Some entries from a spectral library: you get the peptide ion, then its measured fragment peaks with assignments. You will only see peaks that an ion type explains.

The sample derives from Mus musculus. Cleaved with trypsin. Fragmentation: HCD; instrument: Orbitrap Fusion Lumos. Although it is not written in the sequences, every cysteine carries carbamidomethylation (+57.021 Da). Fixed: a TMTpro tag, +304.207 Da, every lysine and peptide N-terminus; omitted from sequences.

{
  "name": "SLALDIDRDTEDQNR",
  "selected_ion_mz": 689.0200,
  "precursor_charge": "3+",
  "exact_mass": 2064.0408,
  "mass_to_charge": [1359.574, 1131.463, 1032.587, 888.946, 877.363, 859.351, 824.919, 804.477, 767.908, 767.407, 762.337, 683.347, 652.362, 631.291, 576.367, 548.372, 532.247, 517.236, 508.723, 505.330, 417.220, 400.194, 399.210, 392.246, 305.214, 289.162, 272.135, 175.119],
  "rel": [8, 9, 10, 7, 20, 9, 37, 51, 8, 7, 31, 10, 11, 90, 34, 7, 21, 55, 8, 20, 100, 10, 8, 16, 20, 7, 8, 31],
  "assignment": ["y11-17", "y9-17", "b7", "b13^2", "y7", "y7-18", "b12^2", "b5", "b11^2 M+1", "b11^2", "y6", "precursor-17^3", "b9^2", "y10^2", "b3", "a3", "y4", "y8^2", "y8-17^2", "b2", "y3", "y3-17", "y3-18", "b1", "tag ion", "y2", "y2-17", "y1"]
}
Confidence: 99%

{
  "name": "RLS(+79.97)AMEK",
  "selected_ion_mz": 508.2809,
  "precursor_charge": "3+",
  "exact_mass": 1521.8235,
  "mass_to_charge": [974.540, 964.546, 851.461, 782.440, 711.402, 580.362, 562.352, 536.763, 487.774, 475.622, 451.320, 423.253, 357.733, 322.214, 305.214, 231.161],
  "rel": [2, 2, 3, 6, 7, 12, 4, 3, 7, 100, 17, 2, 12, 23, 8, 9],
  "assignment": ["b6-98", "y6-98", "y5-98", "y4", "y3", "y2", "y2-18", "b6^2", "b6-98^2", "precursor-98^3", "y1", "b5-98^2", "b4-98^2", "b3-98^2", "tag ion", "b1^2"]
}
Confidence: 99%

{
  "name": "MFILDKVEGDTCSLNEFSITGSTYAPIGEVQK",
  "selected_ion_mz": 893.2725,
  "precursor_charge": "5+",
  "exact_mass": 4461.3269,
  "mass_to_charge": [1339.177, 1231.130, 1166.610, 1145.683, 1109.588, 1100.582, 1074.645, 1053.047, 1044.042, 1009.531, 977.592, 929.516, 924.517, 878.992, 864.509, 821.480, 809.490, 807.488, 792.968, 728.447, 696.407, 678.913, 678.446, 583.323, 579.378, 573.346, 562.352, 561.368, 537.827, 451.320, 436.255, 397.208, 305.214, 281.679, 268.165, 244.093, 228.134, 226.082, 211.144, 183.149, 136.076, 120.081],
  "rel": [13, 20, 24, 13, 26, 17, 71, 28, 35, 26, 9, 32, 22, 53, 52, 12, 9, 12, 69, 62, 29, 54, 32, 17, 91, 14, 32, 10, 41, 100, 20, 24, 24, 11, 14, 19, 9, 11, 17, 35, 22, 30],
  "assignment": ["b18-18^2", "b16^2", "b15^2", "y8", "b14^2", "b14-18^2", "y7", "b13^2", "b13-18^2", "b12^2", "y6", "b11^2", "b5", "b10^2", "y5", "b9^2", "b4", "y4", "b8^2", "b7^2", "b3", "b6^2", "y3", "b2", "y2", "y8^2", "y2-17", "y2-18", "y7^2", "y1", "b1", "PIGE internal", "tag ion", "y2-17^2", "PIG internal", "NE internal", "LN internal", "NE-18 internal", "PI internal", "PI-28 internal", "immonium Y", "immonium F"]
}
Confidence: 99%

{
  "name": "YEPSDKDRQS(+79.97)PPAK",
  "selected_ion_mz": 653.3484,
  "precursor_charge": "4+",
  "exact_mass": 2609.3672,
  "mass_to_charge": [1149.618, 898.974, 896.431, 722.383, 716.462, 629.106, 628.855, 619.410, 597.320, 576.645, 535.326, 533.959, 522.357, 468.278, 451.320, 358.735, 310.209, 305.215],
  "rel": [5, 25, 11, 12, 100, 46, 66, 28, 21, 6, 5, 12, 10, 10, 22, 17, 6, 11],
  "assignment": ["y7-18", "b10-98^2", "b5", "b7^2", "y4", "precursor-98^4 M+1", "precursor-98^4", "y3", "b2", "b9^3", "y7-98^2", "b8^3", "y2", "b1", "y1", "y4^2", "y3^2", "tag ion"]
}
Confidence: 99%